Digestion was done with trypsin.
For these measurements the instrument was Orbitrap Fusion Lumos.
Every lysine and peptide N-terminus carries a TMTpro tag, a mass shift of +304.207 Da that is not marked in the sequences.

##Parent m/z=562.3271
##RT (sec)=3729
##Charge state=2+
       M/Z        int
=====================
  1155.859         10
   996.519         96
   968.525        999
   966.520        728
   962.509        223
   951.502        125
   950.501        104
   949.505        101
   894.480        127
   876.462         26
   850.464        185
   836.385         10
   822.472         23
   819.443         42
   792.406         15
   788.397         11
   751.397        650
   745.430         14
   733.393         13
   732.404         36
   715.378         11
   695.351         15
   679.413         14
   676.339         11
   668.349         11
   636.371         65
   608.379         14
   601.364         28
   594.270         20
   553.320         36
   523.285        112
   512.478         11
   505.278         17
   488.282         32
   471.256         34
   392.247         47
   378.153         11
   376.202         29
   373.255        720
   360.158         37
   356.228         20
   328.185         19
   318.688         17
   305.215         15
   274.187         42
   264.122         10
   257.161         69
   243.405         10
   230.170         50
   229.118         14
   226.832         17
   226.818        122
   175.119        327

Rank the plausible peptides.
SMLDVVR (near certain)

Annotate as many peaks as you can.
m/z 175.119: y1 +R
m/z 274.187: y2 +V
m/z 373.255: y3 +V
m/z 488.282: y4 +D
m/z 601.364: y5 +L
m/z 732.404: y6 +M
m/z 392.247: b1 +S
m/z 523.285: b2 +M
m/z 636.371: b3 +L
m/z 751.397: b4 +D
m/z 850.464: b5 +V
m/z 257.161: y2-NH3
m/z 356.228: y3-NH3
m/z 471.256: y4-NH3
m/z 715.378: y6-NH3
m/z 505.278: b2-H2O
m/z 733.393: b4-H2O
m/z 608.379: a3
m/z 822.472: a5
m/z 553.320: p-H2O(2+)
m/z 229.118: internal LD
m/z 328.185: internal LDV
m/z 360.158: internal MLD
m/z 305.215: intact tag

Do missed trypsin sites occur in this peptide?
Missed sites: 0.

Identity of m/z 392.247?
Peak m/z 392.247 -> b1: the first residue (S), charge 1+.

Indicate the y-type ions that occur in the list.
y1, y2, y3, y4, y5 and y6.

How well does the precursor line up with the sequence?
With a calculated m/z of 562.3269, the error comes to +0.4 ppm.